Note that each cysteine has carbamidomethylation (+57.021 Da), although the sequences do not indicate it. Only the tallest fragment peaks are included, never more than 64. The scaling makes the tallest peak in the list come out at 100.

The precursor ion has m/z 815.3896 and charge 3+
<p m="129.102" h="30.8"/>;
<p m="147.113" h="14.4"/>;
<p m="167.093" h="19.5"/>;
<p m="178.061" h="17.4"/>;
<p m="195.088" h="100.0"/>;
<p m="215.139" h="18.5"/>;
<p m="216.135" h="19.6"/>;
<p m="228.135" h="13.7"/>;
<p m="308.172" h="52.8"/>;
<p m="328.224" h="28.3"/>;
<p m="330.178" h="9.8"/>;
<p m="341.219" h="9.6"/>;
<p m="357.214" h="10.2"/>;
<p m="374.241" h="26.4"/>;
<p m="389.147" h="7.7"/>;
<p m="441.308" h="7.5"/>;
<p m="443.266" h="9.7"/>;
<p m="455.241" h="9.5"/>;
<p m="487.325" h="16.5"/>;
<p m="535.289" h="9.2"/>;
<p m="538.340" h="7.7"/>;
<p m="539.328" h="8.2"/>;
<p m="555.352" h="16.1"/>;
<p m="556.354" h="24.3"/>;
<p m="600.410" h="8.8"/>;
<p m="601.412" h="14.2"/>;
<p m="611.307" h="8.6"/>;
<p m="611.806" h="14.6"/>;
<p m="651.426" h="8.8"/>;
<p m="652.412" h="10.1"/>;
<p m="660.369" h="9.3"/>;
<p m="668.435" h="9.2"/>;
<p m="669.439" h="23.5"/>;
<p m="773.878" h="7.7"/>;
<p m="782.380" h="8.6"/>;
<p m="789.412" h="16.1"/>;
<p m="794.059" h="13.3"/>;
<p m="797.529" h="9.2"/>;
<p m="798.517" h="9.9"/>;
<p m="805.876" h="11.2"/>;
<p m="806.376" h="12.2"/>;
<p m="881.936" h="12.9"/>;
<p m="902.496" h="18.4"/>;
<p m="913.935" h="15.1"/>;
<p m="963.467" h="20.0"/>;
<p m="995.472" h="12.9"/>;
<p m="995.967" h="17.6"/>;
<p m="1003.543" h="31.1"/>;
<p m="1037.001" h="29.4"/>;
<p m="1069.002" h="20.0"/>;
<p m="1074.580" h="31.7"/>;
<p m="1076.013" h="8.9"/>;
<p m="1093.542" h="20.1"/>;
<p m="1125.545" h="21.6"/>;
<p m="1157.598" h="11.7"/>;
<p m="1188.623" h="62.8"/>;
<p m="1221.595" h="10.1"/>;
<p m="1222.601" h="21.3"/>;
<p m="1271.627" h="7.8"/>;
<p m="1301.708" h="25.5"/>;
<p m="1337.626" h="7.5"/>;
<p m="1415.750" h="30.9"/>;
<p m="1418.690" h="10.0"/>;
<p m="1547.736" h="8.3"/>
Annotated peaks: nothing assigned
First choice: unidentified
Observed mass: 2443.147 Da

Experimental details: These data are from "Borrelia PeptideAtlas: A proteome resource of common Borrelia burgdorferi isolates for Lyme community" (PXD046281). Sample from Borreliella burgdorferi. The sample: run type: fraction series; strain: B31-5A4; extract: total proteome, high pH reversed-phase fractionation; fraction: fraction 2.